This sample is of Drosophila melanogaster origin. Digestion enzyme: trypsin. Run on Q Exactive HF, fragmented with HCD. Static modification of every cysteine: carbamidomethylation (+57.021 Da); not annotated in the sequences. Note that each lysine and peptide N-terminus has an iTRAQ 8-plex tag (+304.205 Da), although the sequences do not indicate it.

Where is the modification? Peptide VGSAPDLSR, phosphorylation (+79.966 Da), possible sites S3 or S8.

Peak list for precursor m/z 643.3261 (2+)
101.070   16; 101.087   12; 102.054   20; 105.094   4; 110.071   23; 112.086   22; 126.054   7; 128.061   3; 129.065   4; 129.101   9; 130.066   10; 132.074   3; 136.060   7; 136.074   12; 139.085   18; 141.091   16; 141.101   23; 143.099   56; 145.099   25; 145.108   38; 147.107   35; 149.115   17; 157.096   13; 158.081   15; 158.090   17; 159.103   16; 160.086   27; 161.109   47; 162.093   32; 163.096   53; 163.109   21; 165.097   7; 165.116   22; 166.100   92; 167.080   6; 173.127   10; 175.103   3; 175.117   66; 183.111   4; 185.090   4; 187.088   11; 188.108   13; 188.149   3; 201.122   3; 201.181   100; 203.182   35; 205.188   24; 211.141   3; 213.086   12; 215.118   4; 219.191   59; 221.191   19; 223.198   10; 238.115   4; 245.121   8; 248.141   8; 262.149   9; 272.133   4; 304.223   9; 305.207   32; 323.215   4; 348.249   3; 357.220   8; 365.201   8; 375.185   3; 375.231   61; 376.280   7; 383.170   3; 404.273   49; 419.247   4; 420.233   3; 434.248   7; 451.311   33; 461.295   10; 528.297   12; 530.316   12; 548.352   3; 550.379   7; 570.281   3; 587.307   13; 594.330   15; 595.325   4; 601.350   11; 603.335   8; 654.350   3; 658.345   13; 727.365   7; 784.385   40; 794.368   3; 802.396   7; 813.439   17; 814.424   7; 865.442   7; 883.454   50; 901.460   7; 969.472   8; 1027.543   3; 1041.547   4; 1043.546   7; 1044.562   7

Take y3 at 375.231, y5 at 587.307 and y6 at 658.345: this evidence fits S3 and not S8. Modification site S3, peptide VGS(ph)APDLSR.

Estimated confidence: 0.99
Fragment ions: 112.086 -> R-NH3 immonium; 158.090 -> y1-NH3; 175.117 -> y1; 245.121 -> y2-NH3; 262.149 -> y2; 305.207 -> intact tag; 357.220 -> y3-H2O; 375.231 -> y3; 376.280 -> a1; 404.273 -> b1; 461.295 -> b2; 530.316 -> b3-H3PO4; 570.281 -> y5-NH3; 587.307 -> y5; 594.330 -> parent-H3PO4^2; 601.350 -> b4-H3PO4; 658.345 -> y6; 727.365 -> y7-H3PO4; 784.385 -> y8-H3PO4; 813.439 -> b6-H3PO4